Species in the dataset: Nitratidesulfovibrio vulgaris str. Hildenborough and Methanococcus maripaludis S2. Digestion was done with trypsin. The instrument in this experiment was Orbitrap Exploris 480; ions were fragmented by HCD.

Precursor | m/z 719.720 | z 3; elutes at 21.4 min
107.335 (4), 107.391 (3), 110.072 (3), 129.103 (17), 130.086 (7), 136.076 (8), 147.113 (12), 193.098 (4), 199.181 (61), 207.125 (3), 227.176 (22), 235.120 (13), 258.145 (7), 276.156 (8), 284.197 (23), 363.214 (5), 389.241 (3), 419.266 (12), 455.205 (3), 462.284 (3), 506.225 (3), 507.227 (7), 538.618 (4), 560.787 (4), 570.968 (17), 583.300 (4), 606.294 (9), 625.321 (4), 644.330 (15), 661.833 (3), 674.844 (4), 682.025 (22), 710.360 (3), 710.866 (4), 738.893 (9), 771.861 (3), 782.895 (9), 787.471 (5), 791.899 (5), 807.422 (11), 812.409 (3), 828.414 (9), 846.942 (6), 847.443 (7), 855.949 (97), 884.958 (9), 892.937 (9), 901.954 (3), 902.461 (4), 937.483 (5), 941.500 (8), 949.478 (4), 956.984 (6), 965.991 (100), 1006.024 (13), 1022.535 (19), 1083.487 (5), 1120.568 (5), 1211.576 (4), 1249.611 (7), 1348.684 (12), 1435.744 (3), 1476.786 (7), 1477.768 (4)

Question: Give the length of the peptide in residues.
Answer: The peptide is 18 residues long.

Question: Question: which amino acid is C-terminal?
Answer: It is lysine (K).

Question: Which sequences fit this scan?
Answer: {"IIGYPHKVESMDRELIEK": "99%"}

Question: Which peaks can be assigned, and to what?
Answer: {"110.072": "imm. H", "129.103": "y1-18", "130.086": "y1-17", "136.076": "imm. Y", "147.113": "y1", "199.181": "a2", "207.125": "int. PH-28", "227.176": "b2", "235.120": "int. PH", "258.145": "y2-18", "276.156": "y2", "284.197": "b3", "363.214": "int. PHK", "389.241": "y3", "455.205": "int. GYPH", "462.284": "int. PHKV", "560.787": "y9^2", "625.321": "y15^3", "644.330": "y16^3", "674.844": "y11^2", "682.025": "y17^3", "738.893": "y12^2", "787.471": "y6", "807.422": "y13^2", "828.414": "b14^2", "846.942": "y14-18^2", "847.443": "y14-17^2", "855.949": "y14^2", "884.958": "b15^2", "937.483": "y15^2", "941.500": "b16^2", "956.984": "y16-18^2", "965.991": "y16^2", "1006.024": "b17^2", "1022.535": "y17^2", "1120.568": "y9", "1249.611": "y10", "1348.684": "y11", "1476.786": "y12"}